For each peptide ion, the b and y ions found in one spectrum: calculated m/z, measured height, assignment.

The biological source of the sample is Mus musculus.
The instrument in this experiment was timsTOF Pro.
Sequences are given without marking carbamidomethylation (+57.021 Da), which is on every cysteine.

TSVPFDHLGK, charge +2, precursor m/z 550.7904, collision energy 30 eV
mz 813.43 abund 1.000 [y7]
mz 569.30 abund 0.462 [y5]
mz 454.28 abund 0.329 [y4]
mz 647.30 abund 0.221 [b6]
mz 784.36 abund 0.196 [b7]
mz 912.49 abund 0.196 [y8]
mz 716.37 abund 0.154 [y6]
mz 897.45 abund 0.092 [b8]

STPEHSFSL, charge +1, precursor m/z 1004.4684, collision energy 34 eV
mz 816.39 abund 1.000 [y7]
mz 873.37 abund 0.946 [b8]
mz 590.29 abund 0.643 [y5]
mz 552.24 abund 0.482 [b5]
mz 639.27 abund 0.482 [b6]
mz 786.34 abund 0.447 [b7]

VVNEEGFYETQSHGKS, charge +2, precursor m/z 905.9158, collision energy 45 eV
mz 442.23 abund 1.000 [b4]
mz 428.23 abund 0.651 [y4]
mz 744.36 abund 0.527 [y7]
mz 313.19 abund 0.419 [b3]
mz 873.41 abund 0.357 [y8]
mz 1036.47 abund 0.357 [y9]
mz 775.36 abund 0.271 [b7]
mz 643.32 abund 0.264 [y6]
mz 571.27 abund 0.202 [b5]
mz 515.26 abund 0.078 [y5]